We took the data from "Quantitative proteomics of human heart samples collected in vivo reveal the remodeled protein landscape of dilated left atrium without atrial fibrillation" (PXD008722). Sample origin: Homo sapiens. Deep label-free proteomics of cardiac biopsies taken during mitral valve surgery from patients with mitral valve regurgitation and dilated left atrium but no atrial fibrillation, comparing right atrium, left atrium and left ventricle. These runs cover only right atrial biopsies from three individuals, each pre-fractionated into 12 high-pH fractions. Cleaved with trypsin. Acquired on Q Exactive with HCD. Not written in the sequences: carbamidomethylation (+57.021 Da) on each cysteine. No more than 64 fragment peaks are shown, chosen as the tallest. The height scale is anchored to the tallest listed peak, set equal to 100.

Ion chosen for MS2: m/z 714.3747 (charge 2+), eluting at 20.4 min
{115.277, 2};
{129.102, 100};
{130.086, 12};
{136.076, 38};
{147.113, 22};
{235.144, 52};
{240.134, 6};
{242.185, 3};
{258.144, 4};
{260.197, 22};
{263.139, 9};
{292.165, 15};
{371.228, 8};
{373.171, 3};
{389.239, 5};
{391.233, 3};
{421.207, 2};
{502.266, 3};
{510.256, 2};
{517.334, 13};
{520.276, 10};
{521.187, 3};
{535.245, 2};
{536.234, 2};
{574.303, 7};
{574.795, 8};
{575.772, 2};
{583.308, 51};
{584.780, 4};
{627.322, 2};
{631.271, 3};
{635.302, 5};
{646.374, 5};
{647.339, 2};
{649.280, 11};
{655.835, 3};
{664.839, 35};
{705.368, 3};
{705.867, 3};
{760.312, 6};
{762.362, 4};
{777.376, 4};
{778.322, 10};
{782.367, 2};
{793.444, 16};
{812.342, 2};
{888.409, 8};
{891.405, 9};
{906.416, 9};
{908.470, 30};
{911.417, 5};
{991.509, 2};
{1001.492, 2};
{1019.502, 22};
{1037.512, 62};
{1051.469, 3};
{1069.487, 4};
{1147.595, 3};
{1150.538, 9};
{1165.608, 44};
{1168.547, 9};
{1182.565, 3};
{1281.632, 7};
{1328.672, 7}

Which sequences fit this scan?
VYKEDFEKEIK
Assignment confidence: 99%
Also possible: none found

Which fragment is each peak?
129.102 (y1-H2O), 130.086 (y1-NH3), 136.076 (immonium Y), 147.113 (y1), 235.144 (a2), 240.134 (int(KE-H2O)), 242.185 (y2-H2O), 258.144 (int(KE)), 260.197 (y2), 263.139 (b2), 292.165 (int(YK)), 371.228 (y3-H2O), 373.171 (int(KED)), 389.239 (y3), 391.233 (b3), 421.207 (int(YKE)), 502.266 (b4-H2O), 510.256 (y8-H2O++), 517.334 (y4), 520.276 (b4), 521.187 (int(EDFE)), 536.234 (int(YKED)), 574.303 (y9-H2O++), 574.795 (y9-NH3++), 575.772 (b9-H2O++), 583.308 (y9++), 584.780 (b9++), 635.302 (b5), 646.374 (y5), 655.835 (y10-H2O++), 664.839 (y10++), 705.368 (precursor-H2O++), 705.867 (precursor-NH3++), 782.367 (b6), 793.444 (y6), 908.470 (y7), 911.417 (b7), 1019.502 (y8-H2O), 1037.512 (y8), 1147.595 (y9-H2O), 1150.538 (b9-H2O), 1165.608 (y9), 1168.547 (b9), 1281.632 (b10), 1328.672 (y10)

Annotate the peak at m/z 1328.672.
Ion: y10. m/z: 1328.672. Corresponds to the last 10 residues (YKEDFEKEIK), charge 1+.

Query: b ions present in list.
b2, b3, b4, b5, b6, b7, b9 and b10.

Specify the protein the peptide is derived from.
Nebulette (NEBL, O76041), residues 374 to 384.

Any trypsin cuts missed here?
Missed cleavages: 2; C-terminal to K3 and K8.